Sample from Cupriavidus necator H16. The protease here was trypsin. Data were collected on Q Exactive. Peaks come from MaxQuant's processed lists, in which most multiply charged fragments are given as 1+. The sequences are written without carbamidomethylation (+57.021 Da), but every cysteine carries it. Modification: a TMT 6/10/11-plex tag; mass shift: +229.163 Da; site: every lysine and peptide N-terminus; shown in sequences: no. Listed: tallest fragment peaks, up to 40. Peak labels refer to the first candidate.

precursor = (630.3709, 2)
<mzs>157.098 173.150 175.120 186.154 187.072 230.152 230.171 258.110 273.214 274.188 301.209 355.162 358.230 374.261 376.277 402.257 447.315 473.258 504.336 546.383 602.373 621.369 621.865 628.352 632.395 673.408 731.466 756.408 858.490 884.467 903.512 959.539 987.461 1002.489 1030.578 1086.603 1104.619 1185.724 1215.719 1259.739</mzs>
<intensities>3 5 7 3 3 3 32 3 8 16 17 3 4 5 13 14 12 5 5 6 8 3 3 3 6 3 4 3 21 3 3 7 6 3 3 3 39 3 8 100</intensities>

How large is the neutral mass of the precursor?
First m/z − 1.00728, then × 2: 1258.727 Da.

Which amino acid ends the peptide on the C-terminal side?
Lysine, symbol K.

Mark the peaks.
y1 (376.277) | y2 (504.336) | y3 (632.395) | y5 (858.490) | y6 (959.539) | b1 (301.209) | b2 (402.257) | b4 (628.352) | b5 (756.408) | b6 (884.467) | a1 (273.214) | a2 (374.261) | precursor-18^2+ (621.369) | precursor-17^2+ (621.865) | precursor (1259.739) | int. PEQ (355.162) | cleaved tag (230.171)

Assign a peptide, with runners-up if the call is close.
{"ATPEQQK": "high"}

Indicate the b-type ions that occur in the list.
b1, b2, b4, b5 and b6.

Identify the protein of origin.
ABC transporter substrate-binding protein (ttg2D, Q0K680), residues 89 to 95.

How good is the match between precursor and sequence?
Calculated m/z: 630.3716; error: -1.1 ppm.